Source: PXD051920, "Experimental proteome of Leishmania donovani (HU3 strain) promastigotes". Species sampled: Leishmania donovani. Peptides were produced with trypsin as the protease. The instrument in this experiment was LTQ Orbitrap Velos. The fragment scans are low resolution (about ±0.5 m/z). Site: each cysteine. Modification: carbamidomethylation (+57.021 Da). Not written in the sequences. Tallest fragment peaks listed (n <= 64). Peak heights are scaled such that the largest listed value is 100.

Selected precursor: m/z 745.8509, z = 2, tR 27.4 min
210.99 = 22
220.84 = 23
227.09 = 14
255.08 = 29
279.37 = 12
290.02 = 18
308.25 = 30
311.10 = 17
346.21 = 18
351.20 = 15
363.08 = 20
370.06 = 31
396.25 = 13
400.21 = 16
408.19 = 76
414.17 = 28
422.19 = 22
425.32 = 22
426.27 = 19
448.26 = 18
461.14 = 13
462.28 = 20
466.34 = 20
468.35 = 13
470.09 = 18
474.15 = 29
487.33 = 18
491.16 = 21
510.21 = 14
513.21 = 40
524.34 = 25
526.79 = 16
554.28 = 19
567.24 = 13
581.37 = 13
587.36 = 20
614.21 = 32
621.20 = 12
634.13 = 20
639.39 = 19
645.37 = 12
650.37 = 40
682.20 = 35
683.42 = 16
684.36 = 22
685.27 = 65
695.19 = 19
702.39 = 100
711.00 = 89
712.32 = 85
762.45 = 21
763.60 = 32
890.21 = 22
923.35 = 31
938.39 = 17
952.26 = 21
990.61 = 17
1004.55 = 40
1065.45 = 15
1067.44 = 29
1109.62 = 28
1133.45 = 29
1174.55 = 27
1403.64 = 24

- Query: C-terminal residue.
  K = lysine.

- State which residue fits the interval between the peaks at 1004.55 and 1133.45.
  The observed gap, 128.90, agrees with the residue mass of glutamate (E), 129.04.

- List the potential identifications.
  VNSGENAGHTVYDK
How sure: confident, 98%
Close rivals: none in contention

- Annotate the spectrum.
  712.32 (b_8-NH3), 408.19 (y_3-NH3), 1004.55 (y_9), 1133.45 (y_10), 524.34 (y_4), 425.32 (y_3), 762.45 (y_6), 639.39 (y_12++), 470.09 (b_5-NH3), 487.33 (b_5), 567.24 (y_10++)

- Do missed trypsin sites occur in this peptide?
  No missed sites.

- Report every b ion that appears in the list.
  b5.

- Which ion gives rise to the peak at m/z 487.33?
  m/z 487.33 = b_5; the first 5 residues (VNSGE), charge 1+.

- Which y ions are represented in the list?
  y3, y4, y6, y9, y10 and y12.